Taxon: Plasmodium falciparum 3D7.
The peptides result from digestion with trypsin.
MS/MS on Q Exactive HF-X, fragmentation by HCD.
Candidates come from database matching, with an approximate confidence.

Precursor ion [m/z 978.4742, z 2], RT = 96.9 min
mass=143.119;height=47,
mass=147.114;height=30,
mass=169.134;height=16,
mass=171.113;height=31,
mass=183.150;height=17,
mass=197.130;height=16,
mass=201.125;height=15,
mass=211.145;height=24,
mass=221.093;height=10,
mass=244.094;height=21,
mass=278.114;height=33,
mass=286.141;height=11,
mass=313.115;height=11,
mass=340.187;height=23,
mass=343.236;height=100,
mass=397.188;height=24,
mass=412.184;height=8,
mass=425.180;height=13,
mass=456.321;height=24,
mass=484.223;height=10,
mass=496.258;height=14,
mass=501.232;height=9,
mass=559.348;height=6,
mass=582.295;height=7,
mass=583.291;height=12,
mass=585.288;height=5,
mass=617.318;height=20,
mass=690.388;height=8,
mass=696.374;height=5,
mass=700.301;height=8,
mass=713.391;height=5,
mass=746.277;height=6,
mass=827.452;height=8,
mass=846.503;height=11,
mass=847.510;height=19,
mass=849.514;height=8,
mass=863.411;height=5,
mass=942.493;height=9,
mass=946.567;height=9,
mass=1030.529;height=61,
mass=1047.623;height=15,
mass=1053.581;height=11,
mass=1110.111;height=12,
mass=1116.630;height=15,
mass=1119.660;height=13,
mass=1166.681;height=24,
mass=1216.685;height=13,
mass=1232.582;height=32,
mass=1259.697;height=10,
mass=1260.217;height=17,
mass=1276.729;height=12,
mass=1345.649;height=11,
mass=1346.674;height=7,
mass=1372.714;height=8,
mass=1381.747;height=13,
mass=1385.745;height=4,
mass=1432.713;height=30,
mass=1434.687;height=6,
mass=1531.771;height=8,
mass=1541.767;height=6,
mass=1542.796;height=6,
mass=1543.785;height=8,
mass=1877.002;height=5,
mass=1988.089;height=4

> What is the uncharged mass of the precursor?
The expression (m/z − 1.00728) × 2 evaluates to 1954.934 Da.

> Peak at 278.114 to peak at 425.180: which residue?
A difference of 147.066 is observed; it matches phenylalanine (F), residue mass 147.068.

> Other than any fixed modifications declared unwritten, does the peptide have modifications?
No, nothing to report.

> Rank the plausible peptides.
GYGFVSLSDPQDMLDALK
Confidence: confident

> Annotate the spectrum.
y9 1030.529 | b3 278.114 | y11 1232.582 | y1 147.114 | y13 1432.713 | a4 397.188 | b4 425.180 | b2 221.093 | y14 1531.771 | int PQDMLD 700.301 | y6 690.388 | y5 559.348

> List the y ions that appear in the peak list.
y1, y5, y6, y9, y11, y13 and y14.

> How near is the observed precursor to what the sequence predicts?
The calculated m/z comes out at 978.4746, for an error of -0.4 ppm.

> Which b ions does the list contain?
b2, b3 and b4.

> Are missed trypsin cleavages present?
No missed sites.